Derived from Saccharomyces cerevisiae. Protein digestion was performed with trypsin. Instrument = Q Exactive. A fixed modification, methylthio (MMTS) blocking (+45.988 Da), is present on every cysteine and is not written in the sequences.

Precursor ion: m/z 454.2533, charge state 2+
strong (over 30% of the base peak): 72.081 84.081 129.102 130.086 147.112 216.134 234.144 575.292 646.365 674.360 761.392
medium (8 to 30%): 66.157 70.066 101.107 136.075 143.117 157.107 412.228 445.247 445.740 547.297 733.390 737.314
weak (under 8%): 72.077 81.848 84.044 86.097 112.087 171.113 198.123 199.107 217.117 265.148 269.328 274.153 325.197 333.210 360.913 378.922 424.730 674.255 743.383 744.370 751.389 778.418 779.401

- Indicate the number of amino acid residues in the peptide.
  A total of 8 residues.

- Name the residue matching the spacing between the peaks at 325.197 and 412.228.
  The spacing of 87.031 matches serine (S), whose residue mass is 87.032.

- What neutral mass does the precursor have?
  M = (m/z − 1.00728) × 2 = 906.492 Da.

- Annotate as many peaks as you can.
  147.112 [y1], 234.144 [y2], 333.210 [y3], 751.389 [y7], 325.197 [b3], 412.228 [b4], 575.292 [b5], 674.360 [b6], 761.392 [b7], 129.102 [y1-H2O], 130.086 [y1-NH3], 216.134 [y2-H2O], 217.117 [y2-NH3], 733.390 [y7-H2O], 743.383 [b7-H2O], 744.370 [b7-NH3], 547.297 [a5], 646.365 [a6], 445.247 [precursor-H2O++], 445.740 [precursor-NH3++], 70.066 [Imm-P], 72.081 [Imm-V], 84.081 [Imm-K-NH3], 101.107 [Imm-K], 112.087 [Imm-R-NH3], 136.075 [Imm-Y]

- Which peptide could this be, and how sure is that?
  RPASYVSK (confidence 99%)

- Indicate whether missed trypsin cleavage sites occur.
  Missed cleavages: none.

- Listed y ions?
  y1, y2, y3 and y7.